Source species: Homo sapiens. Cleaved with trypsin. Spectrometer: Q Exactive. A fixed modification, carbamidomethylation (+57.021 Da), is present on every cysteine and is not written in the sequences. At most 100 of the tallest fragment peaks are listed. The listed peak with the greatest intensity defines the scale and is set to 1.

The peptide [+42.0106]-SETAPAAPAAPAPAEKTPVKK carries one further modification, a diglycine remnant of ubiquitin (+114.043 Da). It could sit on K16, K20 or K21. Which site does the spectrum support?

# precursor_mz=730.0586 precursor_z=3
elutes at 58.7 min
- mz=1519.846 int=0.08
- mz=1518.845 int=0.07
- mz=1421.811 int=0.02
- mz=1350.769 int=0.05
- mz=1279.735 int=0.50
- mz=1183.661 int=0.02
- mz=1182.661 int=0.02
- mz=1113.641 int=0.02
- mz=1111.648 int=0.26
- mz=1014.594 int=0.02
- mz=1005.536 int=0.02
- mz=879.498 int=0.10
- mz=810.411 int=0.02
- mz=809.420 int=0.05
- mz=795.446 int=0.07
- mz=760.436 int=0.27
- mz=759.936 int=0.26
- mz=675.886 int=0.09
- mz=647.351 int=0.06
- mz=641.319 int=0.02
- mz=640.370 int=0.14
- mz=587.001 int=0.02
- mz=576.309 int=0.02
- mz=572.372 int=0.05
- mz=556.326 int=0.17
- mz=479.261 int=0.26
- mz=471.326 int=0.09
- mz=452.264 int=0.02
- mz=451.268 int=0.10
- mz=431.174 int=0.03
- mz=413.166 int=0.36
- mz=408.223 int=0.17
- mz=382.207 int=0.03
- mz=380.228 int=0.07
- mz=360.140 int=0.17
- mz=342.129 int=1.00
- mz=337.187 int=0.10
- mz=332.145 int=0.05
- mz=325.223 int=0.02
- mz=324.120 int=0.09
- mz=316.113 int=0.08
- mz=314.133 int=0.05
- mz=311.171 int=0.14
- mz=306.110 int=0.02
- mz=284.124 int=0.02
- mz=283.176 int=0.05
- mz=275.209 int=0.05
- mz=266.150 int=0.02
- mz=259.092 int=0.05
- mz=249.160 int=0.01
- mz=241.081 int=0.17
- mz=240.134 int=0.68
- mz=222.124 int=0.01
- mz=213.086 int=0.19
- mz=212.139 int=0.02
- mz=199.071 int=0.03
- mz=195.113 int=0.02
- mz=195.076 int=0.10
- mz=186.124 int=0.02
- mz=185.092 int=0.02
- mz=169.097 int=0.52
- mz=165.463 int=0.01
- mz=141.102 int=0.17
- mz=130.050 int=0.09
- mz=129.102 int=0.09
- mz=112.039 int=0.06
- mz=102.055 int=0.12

The modification is located at K16, i.e. [+42.0106]-SETAPAAPAAPAPAEK[+114.0429]TPVKK. K16, not K20, is consistent with y2 at 275.209, y4 at 471.326 and y5 at 572.372. When tested against y2 at 275.209, y4 at 471.326 and y5 at 572.372, the placement at K16 holds and the placement at K21 does not.

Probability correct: 99%
Assigned peaks: 102.06 = a1; 129.10 = y1-H2O; 130.05 = b1; 141.10 = int(AP-CO); 169.10 = int(AP); 240.13 = int(APA); 241.08 = b2-H2O; 259.09 = b2; 266.15 = int(PAP); 275.21 = y2; 311.17 = int(APAA); 325.22 = int(PVK); 332.15 = a3; 337.19 = int(PAAP); 342.13 = b3-H2O; 360.14 = b3; 408.22 = int(PAAPA); 413.17 = b4-H2O; 431.17 = b4; 471.33 = y4; 479.26 = int(PAAPAA); 556.33 = y9++; 572.37 = y5; 640.37 = y11++; 675.89 = y12++; 759.94 = y14++; 760.44 = y14++ isotope; 795.45 = y15++; 879.50 = y17++; 1014.59 = y8; 1111.65 = y9; 1279.74 = y11; 1350.77 = y12; 1421.81 = y13; 1518.85 = y14; 1519.85 = y14 isotope